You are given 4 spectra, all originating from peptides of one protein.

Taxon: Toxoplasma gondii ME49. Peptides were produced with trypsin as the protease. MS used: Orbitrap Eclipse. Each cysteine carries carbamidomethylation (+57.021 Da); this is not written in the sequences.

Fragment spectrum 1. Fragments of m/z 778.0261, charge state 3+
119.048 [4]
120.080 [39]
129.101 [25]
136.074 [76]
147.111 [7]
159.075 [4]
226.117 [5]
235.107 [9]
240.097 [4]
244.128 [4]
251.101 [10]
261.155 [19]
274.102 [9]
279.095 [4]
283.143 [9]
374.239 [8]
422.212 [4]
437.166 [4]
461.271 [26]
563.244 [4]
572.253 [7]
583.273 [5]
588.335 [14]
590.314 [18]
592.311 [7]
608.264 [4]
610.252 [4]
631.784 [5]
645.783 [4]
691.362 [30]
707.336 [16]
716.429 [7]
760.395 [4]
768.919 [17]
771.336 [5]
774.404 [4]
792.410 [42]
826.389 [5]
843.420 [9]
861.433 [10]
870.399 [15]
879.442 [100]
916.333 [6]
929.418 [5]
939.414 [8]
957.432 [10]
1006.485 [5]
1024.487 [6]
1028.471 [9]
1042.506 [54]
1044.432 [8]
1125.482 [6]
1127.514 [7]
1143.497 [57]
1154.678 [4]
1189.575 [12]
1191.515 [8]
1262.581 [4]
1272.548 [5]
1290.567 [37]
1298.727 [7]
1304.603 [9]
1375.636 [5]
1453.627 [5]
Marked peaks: y1 +K at 147.111, y2 +N at 261.155, y3 +L at 374.239, y4 +S at 461.271, y5 +E at 590.314, y6 +T at 691.362, y7 +T at 792.410, y8 +S at 879.442, y9 +Y at 1042.506, y10 +F at 1189.575, y11 +D at 1304.603, y12 +A at 1375.636, b6 at 592.311, b7 +D at 707.336, b8 +Y at 870.399, b9 +S at 957.432, b10 +A at 1028.471, b11 +D at 1143.497, b11²⁺ at 572.253, b12 +F at 1290.567, b12²⁺ at 645.783, b13 +Y at 1453.627, y1-H2O at 129.101, y2-NH3 at 244.128, y7-H2O at 774.404, y8-H2O at 861.433, y9-H2O at 1024.487, y19-NH3²⁺ at 1044.432, b9-H2O at 939.414, b11-H2O at 1125.482, b11-H2O²⁺ at 563.244, b12-H2O at 1272.548, internal SA at 159.075, internal YS at 251.101, internal SAD at 274.102, internal YD at 279.095, internal DYSA at 437.166, immonium F at 120.080, immonium Y at 136.074
Peptide: VKGSGYDYSADFYSTTESLNK, probability 99%

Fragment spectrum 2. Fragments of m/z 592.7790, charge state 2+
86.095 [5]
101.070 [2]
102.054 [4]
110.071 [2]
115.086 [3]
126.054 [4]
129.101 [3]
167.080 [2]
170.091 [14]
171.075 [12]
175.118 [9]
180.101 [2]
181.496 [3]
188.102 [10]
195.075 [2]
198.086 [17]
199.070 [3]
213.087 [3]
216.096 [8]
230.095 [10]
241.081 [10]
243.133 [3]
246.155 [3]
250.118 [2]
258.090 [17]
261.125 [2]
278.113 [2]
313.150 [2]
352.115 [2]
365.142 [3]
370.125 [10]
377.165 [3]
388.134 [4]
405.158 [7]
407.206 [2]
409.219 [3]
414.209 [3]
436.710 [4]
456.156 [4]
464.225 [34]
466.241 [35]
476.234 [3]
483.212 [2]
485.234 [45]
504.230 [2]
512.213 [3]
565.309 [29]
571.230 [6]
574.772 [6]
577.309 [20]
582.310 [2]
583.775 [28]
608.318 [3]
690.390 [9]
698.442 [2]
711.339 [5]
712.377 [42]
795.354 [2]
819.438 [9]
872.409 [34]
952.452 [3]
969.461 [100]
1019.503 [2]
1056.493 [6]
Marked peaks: y1 +R at 175.118, y2 +A at 246.155, y3 +Y at 409.219, y4 +G at 466.241, y5 +V at 565.309, y6 +F at 712.377, y7 +C at 872.409, y7²⁺ at 436.710, y8 +P at 969.461, y8²⁺ at 485.234, y9 +S at 1056.493, b2 +QS at 216.096, b3 +P at 313.150, b2-H2O at 198.086, b2-NH3 at 199.070, b4-NH3 at 456.156, a1 at 101.070, a2 at 188.102, prec-H2O²⁺ at 583.775, internal PC-CO at 230.095, internal PC at 258.090, internal PCF at 405.158, internal PCFV at 504.230
Peptide: QSPCFVGYAR, probability 99%

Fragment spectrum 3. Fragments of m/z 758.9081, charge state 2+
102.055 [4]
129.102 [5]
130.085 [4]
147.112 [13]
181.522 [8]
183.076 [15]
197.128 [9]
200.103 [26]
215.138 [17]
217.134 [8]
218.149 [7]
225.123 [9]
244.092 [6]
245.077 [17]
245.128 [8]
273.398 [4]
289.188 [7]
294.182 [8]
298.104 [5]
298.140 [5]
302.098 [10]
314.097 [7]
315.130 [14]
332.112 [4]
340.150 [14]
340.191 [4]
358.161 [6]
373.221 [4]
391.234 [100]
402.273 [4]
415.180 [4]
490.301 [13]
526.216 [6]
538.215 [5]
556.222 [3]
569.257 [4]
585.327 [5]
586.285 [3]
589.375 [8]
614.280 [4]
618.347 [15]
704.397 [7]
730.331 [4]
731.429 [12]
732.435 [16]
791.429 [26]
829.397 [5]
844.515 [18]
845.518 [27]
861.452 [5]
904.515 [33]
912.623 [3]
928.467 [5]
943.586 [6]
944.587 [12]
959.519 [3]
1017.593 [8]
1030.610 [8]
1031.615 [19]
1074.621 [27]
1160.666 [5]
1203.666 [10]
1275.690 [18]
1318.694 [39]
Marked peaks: y1 +K at 147.112, y2 +A at 218.149, y3 +A at 289.188, y4 +I at 402.273, y6 +SE at 618.347, y7 +L at 731.429, y8 +L at 844.515, y9 +V at 943.586, y10 +S at 1030.610, b3 +ELD at 358.161, y1-H2O at 129.102, y1-NH3 at 130.085, b2-H2O at 225.123, b3-H2O at 340.150, b5-H2O at 556.222, a1 at 102.055, a2 at 215.138
Peptide: ELDESVLLSEIAAK, probability 99%

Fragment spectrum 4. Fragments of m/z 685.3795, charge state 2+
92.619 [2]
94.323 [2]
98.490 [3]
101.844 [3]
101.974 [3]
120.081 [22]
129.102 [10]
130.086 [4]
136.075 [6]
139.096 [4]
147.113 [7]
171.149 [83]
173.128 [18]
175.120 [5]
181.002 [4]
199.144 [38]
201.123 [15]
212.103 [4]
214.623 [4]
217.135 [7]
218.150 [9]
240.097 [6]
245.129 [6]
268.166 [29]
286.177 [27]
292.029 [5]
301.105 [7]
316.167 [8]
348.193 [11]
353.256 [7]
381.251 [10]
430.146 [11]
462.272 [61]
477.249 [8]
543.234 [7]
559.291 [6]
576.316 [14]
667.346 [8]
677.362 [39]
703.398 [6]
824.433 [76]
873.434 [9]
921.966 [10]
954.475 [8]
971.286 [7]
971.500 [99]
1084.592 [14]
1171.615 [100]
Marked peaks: y1 +K at 147.113, y2 +A at 218.150, y4 +PF at 462.272, y5 +N at 576.316, y6 +T at 677.362, y7 +F at 824.433, y8 +F at 971.500, y9 +L at 1084.592, y10 +S at 1171.615, b2 +VV at 199.144, b3 +S at 286.177, y1-H2O at 129.102, y1-NH3 at 130.086, y2-NH3 at 201.123, y3-NH3 at 348.193, y5-NH3 at 559.291, y8-NH3 at 954.475, y8-H2O²⁺ at 477.249, b3-H2O at 268.166, b4-H2O at 381.251, a2 at 171.149, internal NP at 212.103, internal PF-CO at 217.135, internal PF at 245.129, internal PFA at 316.167, immonium F at 120.081
Peptide: VVSLFFTNPFAK, probability 99%

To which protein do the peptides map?
Transmembrane protein (TGME49_305270, S8GG18).

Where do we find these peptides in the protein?
VKGSGYDYSADFYSTTESLNK (230-250), VVSLFFTNPFAK (592-603), QSPCFVGYAR (627-636), ELDESVLLSEIAAK (653-666).

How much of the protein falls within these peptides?
The covered part amounts to 57 of 738 residues (8%).